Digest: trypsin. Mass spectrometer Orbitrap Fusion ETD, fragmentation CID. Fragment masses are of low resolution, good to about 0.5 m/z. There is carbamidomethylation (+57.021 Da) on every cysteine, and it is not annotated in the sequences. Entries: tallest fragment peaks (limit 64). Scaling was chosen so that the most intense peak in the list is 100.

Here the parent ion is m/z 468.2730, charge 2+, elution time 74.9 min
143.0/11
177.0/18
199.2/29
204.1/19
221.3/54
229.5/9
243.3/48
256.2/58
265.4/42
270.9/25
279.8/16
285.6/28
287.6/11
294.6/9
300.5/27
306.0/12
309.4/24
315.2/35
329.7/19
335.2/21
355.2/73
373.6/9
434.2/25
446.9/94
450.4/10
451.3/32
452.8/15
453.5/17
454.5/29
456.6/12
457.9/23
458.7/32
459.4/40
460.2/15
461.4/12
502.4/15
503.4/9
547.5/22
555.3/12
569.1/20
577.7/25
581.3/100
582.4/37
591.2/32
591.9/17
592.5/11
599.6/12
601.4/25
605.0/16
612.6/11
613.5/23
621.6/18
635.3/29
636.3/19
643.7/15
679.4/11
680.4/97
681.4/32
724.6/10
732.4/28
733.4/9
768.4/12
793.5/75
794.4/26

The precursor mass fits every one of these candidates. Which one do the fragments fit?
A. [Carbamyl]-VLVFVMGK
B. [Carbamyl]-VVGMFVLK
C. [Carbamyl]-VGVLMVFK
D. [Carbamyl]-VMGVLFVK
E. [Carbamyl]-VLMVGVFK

Answer: A
The number of matched b and y ions is 12 for A, 3 for B, 3 for C, 3 for D and 6 for E.

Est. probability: 85%
Assignments: {"b1": 143.0, "y2": 204.1, "b2": 256.2, "y3": 335.2, "b3": 355.2, "y4": 434.2, "parent-18^2": 459.4, "y5": 581.3, "y5 isotope": 582.4, "b5": 601.4, "y6": 680.4, "y6 isotope": 681.4, "b6": 732.4, "b6 isotope": 733.4, "y7": 793.5, "y7 isotope": 794.4}